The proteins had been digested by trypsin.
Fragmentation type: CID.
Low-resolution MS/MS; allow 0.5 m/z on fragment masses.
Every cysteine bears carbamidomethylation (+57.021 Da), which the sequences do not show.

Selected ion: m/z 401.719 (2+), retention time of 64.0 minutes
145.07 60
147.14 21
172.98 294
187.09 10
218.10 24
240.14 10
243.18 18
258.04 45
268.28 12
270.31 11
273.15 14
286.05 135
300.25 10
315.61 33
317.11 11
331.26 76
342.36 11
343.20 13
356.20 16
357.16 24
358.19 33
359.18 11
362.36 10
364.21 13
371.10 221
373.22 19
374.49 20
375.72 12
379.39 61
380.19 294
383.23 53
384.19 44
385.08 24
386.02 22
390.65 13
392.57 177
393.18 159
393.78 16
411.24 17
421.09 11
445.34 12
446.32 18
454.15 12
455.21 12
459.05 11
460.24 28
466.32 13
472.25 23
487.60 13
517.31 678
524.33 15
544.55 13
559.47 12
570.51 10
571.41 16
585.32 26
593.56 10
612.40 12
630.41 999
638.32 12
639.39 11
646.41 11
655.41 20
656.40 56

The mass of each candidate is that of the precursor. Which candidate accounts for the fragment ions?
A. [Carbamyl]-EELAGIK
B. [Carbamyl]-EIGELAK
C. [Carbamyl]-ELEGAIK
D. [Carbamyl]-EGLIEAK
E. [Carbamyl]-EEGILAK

[Carbamyl]-EIGELAK, option B. Count of matched b and y ions: 6 for A, 13 for B, 9 for C, 9 for D and 10 for E.

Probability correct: 0.85
Fragment ions: 147.14 -> y1+, 218.10 -> y2+, 331.26 -> y3+, 460.24 -> y4+, 517.31 -> y5+, 630.41 -> y6+, 172.98 -> b1+, 286.05 -> b2+, 472.25 -> b4+, 585.32 -> b5+, 656.40 -> b6+, 145.07 -> a1+, 392.57 -> prec-H2O++